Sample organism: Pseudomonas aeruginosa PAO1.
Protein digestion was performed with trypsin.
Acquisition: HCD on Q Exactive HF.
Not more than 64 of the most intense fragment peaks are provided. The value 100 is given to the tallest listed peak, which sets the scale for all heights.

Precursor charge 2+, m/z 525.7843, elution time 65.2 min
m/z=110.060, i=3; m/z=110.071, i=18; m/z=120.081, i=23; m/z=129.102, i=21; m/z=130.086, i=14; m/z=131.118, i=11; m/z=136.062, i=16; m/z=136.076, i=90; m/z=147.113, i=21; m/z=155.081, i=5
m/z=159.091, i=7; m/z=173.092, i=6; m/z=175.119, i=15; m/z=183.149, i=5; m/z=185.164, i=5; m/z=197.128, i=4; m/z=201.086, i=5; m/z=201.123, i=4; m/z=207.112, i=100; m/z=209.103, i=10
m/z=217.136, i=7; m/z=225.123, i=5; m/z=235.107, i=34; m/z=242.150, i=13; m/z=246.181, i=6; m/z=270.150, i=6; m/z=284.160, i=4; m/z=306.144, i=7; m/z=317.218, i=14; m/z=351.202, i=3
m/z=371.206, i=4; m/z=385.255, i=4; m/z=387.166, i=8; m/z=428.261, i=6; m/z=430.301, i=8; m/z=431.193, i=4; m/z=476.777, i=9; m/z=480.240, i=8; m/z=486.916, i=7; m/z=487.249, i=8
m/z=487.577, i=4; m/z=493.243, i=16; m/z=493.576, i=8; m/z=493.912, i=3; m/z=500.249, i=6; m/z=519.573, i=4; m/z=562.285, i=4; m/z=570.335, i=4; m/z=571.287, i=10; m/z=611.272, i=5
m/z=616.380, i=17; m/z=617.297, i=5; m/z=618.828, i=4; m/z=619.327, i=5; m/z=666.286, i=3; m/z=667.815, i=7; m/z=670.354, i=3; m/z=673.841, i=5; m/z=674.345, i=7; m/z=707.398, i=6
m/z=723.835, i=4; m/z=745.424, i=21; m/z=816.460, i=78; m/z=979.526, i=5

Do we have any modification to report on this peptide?
No modifications to list.

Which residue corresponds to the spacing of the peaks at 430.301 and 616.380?
The gap equals 186.079 and corresponds to tryptophan (W), which has a residue mass of 186.079.

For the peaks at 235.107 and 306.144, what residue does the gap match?
Gap of 71.037 observed, consistent with residue mass 71.037 for alanine (A).

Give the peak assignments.
- 129.10: y1-H2O
- 130.09: y1-NH3
- 136.08: imm. Y
- 147.11: y1
- 159.09: imm. W
- 173.09: internal AE-CO
- 201.09: internal AE
- 207.11: a2
- 235.11: b2
- 246.18: y2
- 306.14: b3
- 317.22: y3
- 371.21: internal WIA
- 387.17: internal AEW
- 430.30: y4
- 500.25: internal AEWI
- 616.38: y5
- 745.42: y6
- 816.46: y7
- 979.53: y8

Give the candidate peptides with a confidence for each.
AYAEWIAVK (confidence 99%)

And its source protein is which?
Hemolysin (PA0122, Q9I710), residues 2 to 10.

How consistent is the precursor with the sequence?
The calculated m/z equals 525.7846; accordingly, the error equals -0.5 ppm.